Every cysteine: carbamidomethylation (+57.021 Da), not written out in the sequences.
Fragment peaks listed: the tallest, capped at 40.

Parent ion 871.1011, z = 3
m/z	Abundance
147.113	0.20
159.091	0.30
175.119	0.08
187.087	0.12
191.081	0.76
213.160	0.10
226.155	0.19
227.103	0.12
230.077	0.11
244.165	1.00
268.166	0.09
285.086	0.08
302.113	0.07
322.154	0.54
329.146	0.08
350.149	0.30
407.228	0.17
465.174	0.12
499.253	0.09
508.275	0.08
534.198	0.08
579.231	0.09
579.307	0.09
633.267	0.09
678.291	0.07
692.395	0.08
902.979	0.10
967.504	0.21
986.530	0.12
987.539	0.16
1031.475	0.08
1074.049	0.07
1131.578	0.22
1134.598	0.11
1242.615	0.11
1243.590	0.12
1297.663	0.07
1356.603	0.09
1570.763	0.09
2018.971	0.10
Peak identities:
m/z 147.11: y1
m/z 244.17: y2
m/z 407.23: y3
m/z 508.28: y4
m/z 579.31: y5
m/z 692.40: y6
m/z 1134.60: y10
m/z 902.98: y16(2+)
m/z 967.50: y17(2+)
m/z 1074.05: y19(2+)
m/z 1131.58: y20(2+)
m/z 350.15: b2
m/z 465.17: b3
m/z 678.29: b5
m/z 226.16: y2-H2O
m/z 322.15: a2
m/z 213.16: int LV
m/z 230.08: int DN
m/z 302.11: int WD
m/z 329.15: int DNV
m/z 159.09: immonium W
Leading candidate: YWDNVEAFQARPDDLVIATYPK, 99%
PTMs: none
Chemical formula: C121H175N29O36
Monoisotopic mass: 2610.2755 Da
Cleavages seen: 11 of 21
Taxon: Homo sapiens
Residues whose order the peaks leave open: Y1-W2, N4-V5, A7-P12, D13-V16

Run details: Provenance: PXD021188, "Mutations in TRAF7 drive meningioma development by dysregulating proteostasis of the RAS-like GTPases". Origin (species): Homo sapiens. Experimental condition: material: primary meningeal cells; extract: tryptic digest, total proteome. The proteins were cleaved with trypsin. The experiment used Q Exactive HF as its mass spectrometer.